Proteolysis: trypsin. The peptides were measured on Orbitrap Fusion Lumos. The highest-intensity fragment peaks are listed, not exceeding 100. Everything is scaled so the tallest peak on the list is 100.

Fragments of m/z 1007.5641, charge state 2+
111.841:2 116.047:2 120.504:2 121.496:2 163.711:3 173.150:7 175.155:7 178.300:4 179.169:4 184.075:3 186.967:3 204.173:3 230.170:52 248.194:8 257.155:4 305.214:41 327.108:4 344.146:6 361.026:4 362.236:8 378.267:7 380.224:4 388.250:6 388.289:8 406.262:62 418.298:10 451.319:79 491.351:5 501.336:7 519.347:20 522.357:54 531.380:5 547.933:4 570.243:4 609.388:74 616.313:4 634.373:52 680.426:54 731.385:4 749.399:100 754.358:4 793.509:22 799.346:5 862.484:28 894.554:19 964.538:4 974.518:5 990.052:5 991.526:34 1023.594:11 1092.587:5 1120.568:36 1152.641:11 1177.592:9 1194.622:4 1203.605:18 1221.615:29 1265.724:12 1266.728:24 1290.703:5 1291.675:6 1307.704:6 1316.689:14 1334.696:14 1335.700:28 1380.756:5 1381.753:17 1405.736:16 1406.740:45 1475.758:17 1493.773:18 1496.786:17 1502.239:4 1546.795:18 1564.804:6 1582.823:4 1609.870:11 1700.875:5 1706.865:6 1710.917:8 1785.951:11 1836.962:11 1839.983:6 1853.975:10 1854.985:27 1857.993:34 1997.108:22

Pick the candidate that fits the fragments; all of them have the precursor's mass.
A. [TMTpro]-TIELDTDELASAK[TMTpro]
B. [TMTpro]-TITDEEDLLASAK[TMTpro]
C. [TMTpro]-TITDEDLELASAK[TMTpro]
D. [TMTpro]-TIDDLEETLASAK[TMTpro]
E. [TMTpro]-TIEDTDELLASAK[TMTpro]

Answer: D

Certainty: 0.99
What each peak is: 451.319 = y1, 522.357 = y2, 609.388 = y3, 680.426 = y4, 793.509 = y5, 894.554 = y6, 1023.594 = y7, 1152.641 = y8, 1265.724 = y9, 1380.756 = y10, 406.262 = b1, 519.347 = b2, 634.373 = b3, 749.399 = b4, 862.484 = b5, 991.526 = b6, 1120.568 = b7, 1221.615 = b8, 1334.696 = b9, 1405.736 = b10, 501.336 = b2-H2O, 731.385 = b4-H2O, 1203.605 = b8-H2O, 1316.689 = b9-H2O, 378.267 = a1, 491.351 = a2, 344.146 = int. IDD, 305.214 = whole tag